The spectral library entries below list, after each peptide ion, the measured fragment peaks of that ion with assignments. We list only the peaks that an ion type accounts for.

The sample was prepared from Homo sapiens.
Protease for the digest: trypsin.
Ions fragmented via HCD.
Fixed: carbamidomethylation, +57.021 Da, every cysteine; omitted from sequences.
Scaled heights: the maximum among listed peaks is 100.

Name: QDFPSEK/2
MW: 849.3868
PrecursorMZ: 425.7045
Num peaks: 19
120.082 100 Imm-F
129.103 43 y1-18
130.087 20 y1-17
147.114 27 y1
226.084 6 b2-18
227.068 6 b2-17
230.625 7 y4^2
258.147 9 y2-18
276.157 18 y2
296.126 5 int PSE-18
304.163 6 y5^2
314.136 6 int PSE
363.193 34 y3
416.698 43 precursor-18^2
442.236 5 y4-18
460.245 88 y4
607.313 24 y5
686.277 8 b6-18
722.343 8 y6
Posterior probability: 0.99

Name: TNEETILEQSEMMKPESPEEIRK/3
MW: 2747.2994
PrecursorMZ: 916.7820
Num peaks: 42
129.103 10 y1-18
199.073 8 b2-17
216.100 50 b2
244.094 6 int NE
327.132 7 b3-18
328.115 14 b3-17
345.143 26 b3
416.299 9 y3
456.176 7 b4-18
457.161 10 b4-17
474.186 17 b4
542.789 16 y9^2
557.226 12 b5-18
558.212 9 b5-17
575.235 7 b5
606.837 8 y10^2
670.306 15 b6-18
688.322 8 b6
737.883 9 y12^2
771.440 13 y6
783.392 6 b7-18
801.408 3 b7
802.400 9 y13^2
845.911 15 y14^2
858.474 10 y7
900.945 5 y15-18^2
901.437 13 y15-17^2
909.944 23 y15^2
965.465 12 y16-18^2
974.469 57 y16^2
1031.014 100 y17^2
1084.572 81 y9
1087.554 37 y18^2
1129.559 8 y19-17^2
1138.079 52 y19^2
1193.598 5 y20-18^2
1194.094 9 y20-17^2
1202.608 33 y20^2
1212.660 12 y10
1258.114 8 y21-18^2
1258.610 14 y21-17^2
1343.707 6 y11
Posterior probability: 0.99

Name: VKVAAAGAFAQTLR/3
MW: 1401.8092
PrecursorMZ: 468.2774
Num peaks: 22
101.071 7 Imm-Q
120.081 100 Imm-F
129.066 4 int AG
143.118 5 int VA-28
158.092 8 y1-17
171.113 5 int VA
175.119 33 y1
187.144 6 int TL-28
197.128 5 int TL-18
200.103 4 int AQ
215.138 4 int TL
288.203 6 y2
389.251 15 y3
499.301 6 y4-18
500.282 8 y4-17
517.309 27 y4
570.339 4 y5-18
571.322 4 y5-17
588.346 37 y5
597.374 7 b7
668.409 9 b8
735.415 14 y6
Posterior probability: 0.98

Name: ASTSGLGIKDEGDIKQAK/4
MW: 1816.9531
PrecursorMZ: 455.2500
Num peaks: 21
101.071 6 Imm-Q
102.056 15 Imm-E
129.102 100 y1-18
130.086 17 y1-17
131.082 11 a2
147.113 17 y1
159.076 7 b2
201.123 9 y2-17
240.135 5 int SGL-18
258.145 4 int SGL
294.198 9 y5^2
315.166 3 int SGLG
329.182 5 y3-17
346.209 5 y3
474.303 6 y4
534.269 2 b16^3
566.302 6 y10^2
587.382 4 y5
651.352 6 y12^2
736.410 4 y14^2
1003.500 2 y9
Posterior probability: 0.90